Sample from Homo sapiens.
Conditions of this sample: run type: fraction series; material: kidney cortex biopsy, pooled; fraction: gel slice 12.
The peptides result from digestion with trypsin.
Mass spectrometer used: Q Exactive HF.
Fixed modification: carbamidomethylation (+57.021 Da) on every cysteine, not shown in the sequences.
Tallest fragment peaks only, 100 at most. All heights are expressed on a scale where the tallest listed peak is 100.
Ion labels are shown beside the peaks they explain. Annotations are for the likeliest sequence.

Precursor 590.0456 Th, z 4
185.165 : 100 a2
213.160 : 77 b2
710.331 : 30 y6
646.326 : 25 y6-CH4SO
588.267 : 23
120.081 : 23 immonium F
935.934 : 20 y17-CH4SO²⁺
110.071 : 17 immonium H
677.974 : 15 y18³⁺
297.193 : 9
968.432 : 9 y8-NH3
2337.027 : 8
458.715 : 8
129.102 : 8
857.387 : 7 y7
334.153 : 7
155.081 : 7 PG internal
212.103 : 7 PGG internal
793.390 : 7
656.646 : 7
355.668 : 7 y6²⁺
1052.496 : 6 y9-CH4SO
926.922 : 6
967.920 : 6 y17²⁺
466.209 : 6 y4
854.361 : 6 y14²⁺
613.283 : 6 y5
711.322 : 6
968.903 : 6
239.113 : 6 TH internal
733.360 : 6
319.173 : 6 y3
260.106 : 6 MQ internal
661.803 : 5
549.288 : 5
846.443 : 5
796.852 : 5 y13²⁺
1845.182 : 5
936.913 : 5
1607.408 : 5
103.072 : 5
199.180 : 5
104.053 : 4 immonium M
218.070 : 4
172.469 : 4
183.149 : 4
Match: LVLPGGIDTHTHMQFPFM(+15.99)GSR [near certain]
Matched intensity: 72%
Bonds covered: 10 of 20
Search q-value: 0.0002
Protein's organism: Homo sapiens
Order taken from the database: L1-V2, G5-I7, T9-Q14, G19-R21